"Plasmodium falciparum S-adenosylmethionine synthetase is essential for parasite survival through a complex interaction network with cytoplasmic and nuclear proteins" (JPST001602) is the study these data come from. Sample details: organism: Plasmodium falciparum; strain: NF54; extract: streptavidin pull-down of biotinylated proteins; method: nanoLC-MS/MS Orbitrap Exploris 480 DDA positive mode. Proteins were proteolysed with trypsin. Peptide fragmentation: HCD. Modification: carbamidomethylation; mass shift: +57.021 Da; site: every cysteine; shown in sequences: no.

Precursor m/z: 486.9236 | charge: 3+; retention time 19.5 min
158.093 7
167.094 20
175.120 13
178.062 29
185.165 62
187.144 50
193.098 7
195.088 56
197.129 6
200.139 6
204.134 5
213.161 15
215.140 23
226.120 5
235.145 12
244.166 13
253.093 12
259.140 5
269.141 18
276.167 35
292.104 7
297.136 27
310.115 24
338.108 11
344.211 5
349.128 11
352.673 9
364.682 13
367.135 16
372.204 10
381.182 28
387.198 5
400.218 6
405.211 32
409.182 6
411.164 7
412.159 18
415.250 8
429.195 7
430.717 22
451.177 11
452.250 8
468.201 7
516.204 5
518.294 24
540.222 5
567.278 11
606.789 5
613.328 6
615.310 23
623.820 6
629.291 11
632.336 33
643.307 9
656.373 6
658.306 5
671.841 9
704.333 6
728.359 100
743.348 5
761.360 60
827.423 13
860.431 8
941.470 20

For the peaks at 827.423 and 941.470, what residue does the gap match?
Gap 114.047: asparagine (N), residue mass 114.043.

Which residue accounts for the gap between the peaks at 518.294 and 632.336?
Here the gap is 114.042, a match for asparagine (N) with its residue mass of 114.043.

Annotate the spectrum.
175.120 is y1, 276.167 is y2, 405.211 is y3, 518.294 is y4, 632.336 is y5, 213.161 is b2, 613.328 is b5, 728.359 is b6, 364.682 is b6^2, 827.423 is b7, 941.470 is b8, 158.093 is y1-NH3, 259.140 is y2-NH3, 387.198 is y3-H2O, 615.310 is y5-NH3, 671.841 is y11-NH3^2, 185.165 is a2, 516.204 is RDED internal

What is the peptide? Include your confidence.
VIRDEDVNIETR, 99%

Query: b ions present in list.
b2, b5, b6, b7 and b8.

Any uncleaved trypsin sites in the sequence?
1; cleavage was missed after R3.

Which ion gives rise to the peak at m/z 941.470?
The m/z 941.470 peak is b8, meaning the first 8 residues (VIRDEDVN), charge 1+.